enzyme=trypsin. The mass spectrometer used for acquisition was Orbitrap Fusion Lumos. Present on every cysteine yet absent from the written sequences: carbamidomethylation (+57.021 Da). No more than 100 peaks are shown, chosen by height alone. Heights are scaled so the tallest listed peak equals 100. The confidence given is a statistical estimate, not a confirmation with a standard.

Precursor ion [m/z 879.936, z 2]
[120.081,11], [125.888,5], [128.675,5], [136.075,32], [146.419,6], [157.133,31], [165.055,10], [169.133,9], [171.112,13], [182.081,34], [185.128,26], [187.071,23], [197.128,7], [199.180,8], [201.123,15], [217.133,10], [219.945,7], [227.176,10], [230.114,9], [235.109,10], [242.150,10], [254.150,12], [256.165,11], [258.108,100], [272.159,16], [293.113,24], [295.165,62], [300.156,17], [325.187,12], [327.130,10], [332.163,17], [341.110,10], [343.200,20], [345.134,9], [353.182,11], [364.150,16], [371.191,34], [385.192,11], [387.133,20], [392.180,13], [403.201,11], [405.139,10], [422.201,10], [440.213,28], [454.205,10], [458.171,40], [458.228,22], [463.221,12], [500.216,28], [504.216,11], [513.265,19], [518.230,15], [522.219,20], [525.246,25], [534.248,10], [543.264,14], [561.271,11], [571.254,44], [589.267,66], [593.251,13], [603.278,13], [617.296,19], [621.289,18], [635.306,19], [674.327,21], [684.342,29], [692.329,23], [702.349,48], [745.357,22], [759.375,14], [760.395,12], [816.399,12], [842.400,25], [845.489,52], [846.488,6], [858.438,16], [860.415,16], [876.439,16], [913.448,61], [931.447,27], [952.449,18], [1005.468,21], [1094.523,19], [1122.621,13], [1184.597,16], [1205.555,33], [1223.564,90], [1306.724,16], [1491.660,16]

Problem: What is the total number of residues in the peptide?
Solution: Length: 17 residues.

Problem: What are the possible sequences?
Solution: ADALSMIGTAYEVAALY
ID confidence: 99%

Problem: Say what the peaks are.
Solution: y1+ (182.081), y2+ (295.165), b2+ (187.071), b3+ (258.108), b4+ (371.191), b5+ (458.228), b6+ (589.267), b7+ (702.349), b8+ (759.375), b9+ (860.415), b10+ (931.447), b11+ (1094.523), b12+ (1223.564), b4-H2O+ (353.182), b5-H2O+ (440.213), b6-H2O+ (571.254), b7-H2O+ (684.342), b9-H2O+ (842.400), b10-H2O+ (913.448), b12-H2O+ (1205.555), a3+ (230.114), a4+ (343.200), a6+ (561.271), int(AL-CO) (157.133), int(IG) (171.112), int(AL) (185.128), int(LS) (201.123), int(AY) (235.109), int(VAA) (242.150), int(ALS-H2O) (254.150), int(AAL) (256.165), int(ALS) (272.159), int(YE) (293.113), int(DAL) (300.156), int(LSM) (332.163), int(AYE) (364.150), int(YEV) (392.180), int(ALSM) (403.201), int(AYEV) (463.221), imm Y (136.075)

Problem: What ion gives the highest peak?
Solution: That's b3+ at m/z 258.108, in other words the first 3 residues (ADA), charge 1+.

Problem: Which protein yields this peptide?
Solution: Phenylalanine--tRNA ligase beta subunit (pheT, Q9AGR3), residues 173 to 189; number of other genes with the same peptide: 3.

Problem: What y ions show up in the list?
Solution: y1 and y2.